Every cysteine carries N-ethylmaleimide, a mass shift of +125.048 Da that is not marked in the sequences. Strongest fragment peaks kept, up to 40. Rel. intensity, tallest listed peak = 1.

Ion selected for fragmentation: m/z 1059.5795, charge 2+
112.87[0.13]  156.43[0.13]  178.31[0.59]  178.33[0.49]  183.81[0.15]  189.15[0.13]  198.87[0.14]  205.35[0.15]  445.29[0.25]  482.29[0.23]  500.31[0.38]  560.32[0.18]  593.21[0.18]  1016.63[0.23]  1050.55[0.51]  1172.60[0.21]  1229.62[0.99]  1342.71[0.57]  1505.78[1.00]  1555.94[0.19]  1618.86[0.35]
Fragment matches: 445.29 -> y4; 482.29 -> b5-H2O; 500.31 -> b5; 560.32 -> y5; 1172.60 -> y11; 1229.62 -> y12; 1342.71 -> y13; 1505.78 -> y14; 1618.86 -> y15
Best hit: LATTLIYLGENQAAVDAARK - highly likely, 90%
Elemental formula: C93H156N26O30
Monoisotopic mass: 2117.1481 Da
Precursor mass error: -1.7 ppm
Explained intensity: 58%
Backbone bonds with an ion: 7 of 19

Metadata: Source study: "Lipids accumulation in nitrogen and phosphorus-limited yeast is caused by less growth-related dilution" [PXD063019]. Organisms in this study: Yarrowia lipolytica and Rhodotorula toruloides. Sample conditions: strain: IFO0880; material: cells; method: label-free data-dependent acquisition, Orbitrap Fusion Lumos. Digestion of the proteins employed trypsin. MS/MS fragmentation: HCD.